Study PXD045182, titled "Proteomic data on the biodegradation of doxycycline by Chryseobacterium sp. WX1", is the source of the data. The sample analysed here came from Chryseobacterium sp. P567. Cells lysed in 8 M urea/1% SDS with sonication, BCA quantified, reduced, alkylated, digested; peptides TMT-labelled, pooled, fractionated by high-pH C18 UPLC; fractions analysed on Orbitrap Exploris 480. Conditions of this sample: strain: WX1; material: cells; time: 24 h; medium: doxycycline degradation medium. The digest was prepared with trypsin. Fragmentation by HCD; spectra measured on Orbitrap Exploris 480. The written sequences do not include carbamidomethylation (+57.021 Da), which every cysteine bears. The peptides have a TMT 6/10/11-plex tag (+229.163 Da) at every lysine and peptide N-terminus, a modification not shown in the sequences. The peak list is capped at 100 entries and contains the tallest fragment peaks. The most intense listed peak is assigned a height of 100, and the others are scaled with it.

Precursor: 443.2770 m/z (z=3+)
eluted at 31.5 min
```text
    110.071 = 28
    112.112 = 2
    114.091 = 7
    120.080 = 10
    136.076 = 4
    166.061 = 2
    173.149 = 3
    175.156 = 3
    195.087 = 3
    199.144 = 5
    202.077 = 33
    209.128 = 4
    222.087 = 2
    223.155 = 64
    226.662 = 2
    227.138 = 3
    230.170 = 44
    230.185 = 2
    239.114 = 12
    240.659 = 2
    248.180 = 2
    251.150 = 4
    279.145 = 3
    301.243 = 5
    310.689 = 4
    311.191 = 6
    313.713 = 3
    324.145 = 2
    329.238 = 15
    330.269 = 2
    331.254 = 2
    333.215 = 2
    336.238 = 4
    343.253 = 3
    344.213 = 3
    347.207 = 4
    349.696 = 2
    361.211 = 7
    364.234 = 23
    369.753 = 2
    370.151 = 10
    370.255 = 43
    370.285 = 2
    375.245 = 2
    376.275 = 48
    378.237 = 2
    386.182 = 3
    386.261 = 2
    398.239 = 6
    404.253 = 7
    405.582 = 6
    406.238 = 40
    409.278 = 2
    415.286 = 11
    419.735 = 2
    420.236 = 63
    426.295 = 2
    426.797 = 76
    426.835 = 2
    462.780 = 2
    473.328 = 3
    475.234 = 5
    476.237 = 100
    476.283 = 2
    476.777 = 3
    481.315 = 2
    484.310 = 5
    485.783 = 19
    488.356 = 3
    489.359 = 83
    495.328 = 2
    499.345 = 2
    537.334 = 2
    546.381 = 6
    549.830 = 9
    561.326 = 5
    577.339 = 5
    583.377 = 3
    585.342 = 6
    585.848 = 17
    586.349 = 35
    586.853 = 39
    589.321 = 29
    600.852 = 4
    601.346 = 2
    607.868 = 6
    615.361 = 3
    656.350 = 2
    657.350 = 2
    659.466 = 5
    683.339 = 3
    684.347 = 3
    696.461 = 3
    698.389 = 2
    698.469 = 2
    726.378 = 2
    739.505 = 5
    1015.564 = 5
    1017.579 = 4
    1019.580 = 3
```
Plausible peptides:
1. MN(deam)IHLLK	98%
Mods: deamidation on N2 | Formula: C55[13C]8H108N12[15N]2O14S | Intensity explained: 58% | Measured neutral mass: 1326.809 Da
Ions assigned: y1 (376.275) | y2 (489.359) | y4 (739.505) | y4++ (370.255) | y5++ (426.797) | y6++ (484.310) | b1 (361.211) | b2 (476.237) | b3 (589.321) | b4 (726.378) | b5++ (420.236) | b6++ (476.777) | a1 (333.215) | a3 (561.326) | a4 (698.389) | int(IH-CO) (223.155) | int(IH) (251.150) | int(IHL) (364.234) | immonium H (110.071) | tag ion (230.170)